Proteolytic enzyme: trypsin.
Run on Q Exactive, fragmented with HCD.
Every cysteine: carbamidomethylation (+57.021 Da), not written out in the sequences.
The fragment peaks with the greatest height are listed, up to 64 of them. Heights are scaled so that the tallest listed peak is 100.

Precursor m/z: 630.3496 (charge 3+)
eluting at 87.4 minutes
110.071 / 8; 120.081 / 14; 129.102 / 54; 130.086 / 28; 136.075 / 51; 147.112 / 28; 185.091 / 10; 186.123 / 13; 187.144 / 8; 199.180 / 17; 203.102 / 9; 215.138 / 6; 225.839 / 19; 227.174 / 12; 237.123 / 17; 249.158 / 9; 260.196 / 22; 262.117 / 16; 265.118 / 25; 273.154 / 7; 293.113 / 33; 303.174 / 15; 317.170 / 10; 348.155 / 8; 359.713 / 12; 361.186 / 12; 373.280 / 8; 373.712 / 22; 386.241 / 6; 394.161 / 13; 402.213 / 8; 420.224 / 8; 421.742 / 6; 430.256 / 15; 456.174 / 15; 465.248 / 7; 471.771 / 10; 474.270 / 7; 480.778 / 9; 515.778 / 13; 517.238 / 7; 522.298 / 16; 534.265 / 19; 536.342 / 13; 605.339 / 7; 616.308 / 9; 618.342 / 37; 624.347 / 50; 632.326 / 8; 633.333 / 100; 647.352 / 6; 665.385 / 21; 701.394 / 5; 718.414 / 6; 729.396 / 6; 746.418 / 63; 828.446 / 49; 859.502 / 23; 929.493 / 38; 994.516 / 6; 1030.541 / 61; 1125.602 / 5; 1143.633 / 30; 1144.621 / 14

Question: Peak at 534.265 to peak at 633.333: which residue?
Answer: Observed difference: 99.068. Matching residue: valine (V). Residue mass: 99.068.

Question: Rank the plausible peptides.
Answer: SGKFNVLLTTYEYIIK
Confidence in the match: 99%

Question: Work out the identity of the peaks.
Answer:
immonium F 120.081
y1-H2O 129.102
y1-NH3 130.086
immonium Y 136.075
y1 147.112
TT-H2O internal 185.091
GK internal 186.123
y3^2 187.144
LL-CO internal 199.180
TT internal 203.102
LT internal 215.138
LL internal 227.174
TY-CO internal 237.123
y2 260.196
FN internal 262.117
TY internal 265.118
b3 273.154
YE internal 293.113
b6^2 317.170
FNV internal 361.186
y3 373.280
b7^2 373.712
TYE internal 394.161
b4-H2O 402.213
b4 420.224
b8-NH3^2 421.742
b8^2 430.256
YEY internal 456.174
y7^2 465.248
b9-H2O^2 471.771
FNVL internal 474.270
b9^2 480.778
y8^2 515.778
b5-NH3 517.238
b10-H2O^2 522.298
b5 534.265
y4 536.342
a6 605.339
b6-NH3 616.308
precursor-H2O^3 624.347
b6 633.333
y5 665.385
b7-NH3 729.396
b7 746.418
y6 828.446
b8 859.502
y7 929.493
y8 1030.541
y9-H2O 1125.602
y9 1143.633

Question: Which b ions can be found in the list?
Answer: b3, b4, b5, b6, b7, b8 and b9.